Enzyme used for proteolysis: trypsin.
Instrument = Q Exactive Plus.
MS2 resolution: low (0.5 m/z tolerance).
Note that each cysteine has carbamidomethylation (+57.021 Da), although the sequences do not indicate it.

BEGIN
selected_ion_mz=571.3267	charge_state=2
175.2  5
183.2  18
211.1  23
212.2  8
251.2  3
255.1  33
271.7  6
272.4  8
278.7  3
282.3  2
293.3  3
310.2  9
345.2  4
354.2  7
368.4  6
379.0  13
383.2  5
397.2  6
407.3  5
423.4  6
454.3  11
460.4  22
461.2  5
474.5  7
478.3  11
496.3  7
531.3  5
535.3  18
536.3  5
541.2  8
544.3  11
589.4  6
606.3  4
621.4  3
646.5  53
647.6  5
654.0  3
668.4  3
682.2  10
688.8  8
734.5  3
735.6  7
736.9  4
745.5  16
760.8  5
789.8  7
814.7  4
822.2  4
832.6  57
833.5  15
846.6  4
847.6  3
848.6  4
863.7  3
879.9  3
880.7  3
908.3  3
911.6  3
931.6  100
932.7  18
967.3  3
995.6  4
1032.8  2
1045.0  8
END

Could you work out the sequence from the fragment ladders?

The precursor ion (m/z 571.3267, charge 2+) has a neutral mass of 1140.639 Da.

Stepping through the y ions from the C-terminus, beginning from water plus a proton (19.018):
y? 345.2: +326.2 = tentatively Y + Y
y? 474.5: +129.3 = E
y? 589.4: +114.9 = D
y? 646.5: +57.1 = G
y? 745.5: +99.0 = V
y? 832.6: +87.1 = S
y? 931.6: +99.0 = V
Spacing between the final y ion and MH+: 210.0 = a gap, perhaps L/I + P

Here is the b series, read from the N-terminus and starting from a proton (1.007):
b2 211.1: +210.1 = a gap, perhaps L/I + P
b3 310.2: +99.1 = V
b4 397.2: +87.0 = S
b5 496.3: +99.1 = V
b7 668.4: +172.1 = a gap, perhaps A + T, or D + G
b? 995.6: +327.2 = an unresolved gap
Whole peptide (MH+, less water) minus the last b ion: 128.0 = K/Q

Between the cleavages of b 995.6 and y 345.2, by the precursor mass: 198.1 = a gap, perhaps P + T, or V + V

Result: [210.1 Da]VSVGDE[198.1 Da](K/Q), incomplete where a mass is shown.

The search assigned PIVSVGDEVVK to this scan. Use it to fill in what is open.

PI accounts for the 210.1 gap (calc. 210.137).
VV accounts for the 198.1 gap (calc. 198.137).
Peptide mass: 1140.639 Da (calculated).

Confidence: 99%
Peaks accounted for: [(183.2, "a2"), (211.1, "b2"), (282.3, "a3"), (310.2, "b3"), (345.2, "y3"), (397.2, "b4"), (474.5, "y4"), (478.3, "b5-H2O"), (496.3, "b5"), (535.3, "b6-H2O"), (536.3, "b6-H2O+i"), (589.4, "y5"), (646.5, "y6"), (647.6, "y6+i"), (668.4, "b7"), (745.5, "y7"), (832.6, "y8"), (833.5, "y8+i"), (931.6, "y9"), (932.7, "y9+i"), (995.6, "b10")]